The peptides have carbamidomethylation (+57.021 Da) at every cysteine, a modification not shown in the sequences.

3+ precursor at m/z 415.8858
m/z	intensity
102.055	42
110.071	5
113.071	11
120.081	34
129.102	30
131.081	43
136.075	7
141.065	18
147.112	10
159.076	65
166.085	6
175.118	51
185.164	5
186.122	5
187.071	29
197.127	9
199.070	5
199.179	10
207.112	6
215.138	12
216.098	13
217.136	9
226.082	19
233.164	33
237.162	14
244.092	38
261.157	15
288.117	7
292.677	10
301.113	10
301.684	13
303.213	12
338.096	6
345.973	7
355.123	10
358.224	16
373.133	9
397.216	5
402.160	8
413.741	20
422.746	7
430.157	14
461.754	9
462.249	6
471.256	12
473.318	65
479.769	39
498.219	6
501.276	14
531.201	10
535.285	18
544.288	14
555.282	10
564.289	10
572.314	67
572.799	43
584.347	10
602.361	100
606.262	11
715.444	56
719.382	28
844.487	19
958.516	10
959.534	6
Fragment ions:
m/z 175.118: y1 +R
m/z 303.213: y2 +K
m/z 473.318: y4 +GL
m/z 237.162: y4^2
m/z 602.361: y5 +E
m/z 301.684: y5^2
m/z 715.444: y6 +I
m/z 358.224: y6^2
m/z 844.487: y7 +E
m/z 422.746: y7^2
m/z 479.769: y8^2 +N
m/z 544.288: y9^2 +E
m/z 572.799: y10^2 +G
m/z 159.076: b2 +TG
m/z 288.117: b3 +E
m/z 402.160: b4 +N
m/z 531.201: b5 +E
m/z 584.347: y5-H2O
m/z 292.677: y5-H2O^2
m/z 413.741: y7-H2O^2
m/z 471.256: y8-NH3^2
m/z 535.285: y9-H2O^2
m/z 564.289: y10-NH3^2
m/z 141.065: b2-H2O
m/z 131.081: a2
m/z 187.071: int(GE)
m/z 216.098: int(EN-CO)
m/z 226.082: int(EN-H2O)
m/z 244.092: int(EN)
m/z 301.113: int(GEN)
m/z 355.123: int(ENE-H2O)
m/z 373.133: int(ENE)
m/z 430.157: int(GENE)
m/z 102.055: immonium E
ID: TGENEIEGLKR
Probability correct: 0.99
Chemical formula: C51H88N16O20
Precursor error: -0.4 ppm
Bonds covered: 9 of 10
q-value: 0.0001
From protein: Pre-mRNA cleavage factor Im 25 kDa subunit (AXG93_3825s1180, A0A176W816)
Organism: Marchantia polymorpha
Order not shown by the fragments: G8-L9

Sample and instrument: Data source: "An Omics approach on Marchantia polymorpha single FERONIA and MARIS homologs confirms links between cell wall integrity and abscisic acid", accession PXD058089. Sample species: Marchantia polymorpha. Experimental condition: run type: fraction series; material: thallus with rhizoids; pooled conditions: Tak-1, Tak-2, Mpfer-1, Mpmri-1; extract: strong cation exchange fractionation; fraction: SCX fraction 7. Enzymatic digestion was performed using trypsin. Peptides were fragmented with HCD and the spectra were recorded on Q Exactive Plus.